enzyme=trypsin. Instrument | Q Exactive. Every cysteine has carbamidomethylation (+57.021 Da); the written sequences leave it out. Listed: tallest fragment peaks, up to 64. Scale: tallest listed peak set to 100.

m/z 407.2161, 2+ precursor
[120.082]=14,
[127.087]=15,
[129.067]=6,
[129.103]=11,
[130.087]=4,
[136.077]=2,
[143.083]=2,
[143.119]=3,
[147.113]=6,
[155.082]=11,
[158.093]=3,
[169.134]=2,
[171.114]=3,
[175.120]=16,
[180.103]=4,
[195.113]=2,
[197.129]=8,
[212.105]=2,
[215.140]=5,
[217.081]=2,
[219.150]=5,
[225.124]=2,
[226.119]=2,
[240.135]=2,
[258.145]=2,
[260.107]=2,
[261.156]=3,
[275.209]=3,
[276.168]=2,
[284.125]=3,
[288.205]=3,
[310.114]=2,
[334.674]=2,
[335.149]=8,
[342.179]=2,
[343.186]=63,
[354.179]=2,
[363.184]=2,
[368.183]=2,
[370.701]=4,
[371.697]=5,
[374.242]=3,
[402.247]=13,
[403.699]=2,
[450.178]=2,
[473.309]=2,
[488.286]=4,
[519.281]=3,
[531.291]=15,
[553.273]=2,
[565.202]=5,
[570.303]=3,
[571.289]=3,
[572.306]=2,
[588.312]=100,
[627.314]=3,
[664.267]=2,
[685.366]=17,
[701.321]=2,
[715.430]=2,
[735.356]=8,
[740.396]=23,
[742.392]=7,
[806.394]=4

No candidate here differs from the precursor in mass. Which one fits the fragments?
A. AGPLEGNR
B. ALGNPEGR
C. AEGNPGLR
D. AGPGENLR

AGPGENLR, listed as D. Matches (b and y ions) = 8 for A, 3 for B, 4 for C and 11 for D.

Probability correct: 0.99
Identified fragments: int GP-CO (127.09); b2 (129.07); int GP (155.08); y1-NH3 (158.09); y1 (175.12); int GPG (212.11); b3 (226.12); int PGE (284.13); y2 (288.21); y6-NH3 2+ (334.67); y6 2+ (343.19); y7-NH3 2+ (363.18); y7 2+ (371.70); y3 (402.25); y4 (531.29); y5-H2O (570.30); y5-NH3 (571.29); y5 (588.31); y6 (685.37); y7 (742.39)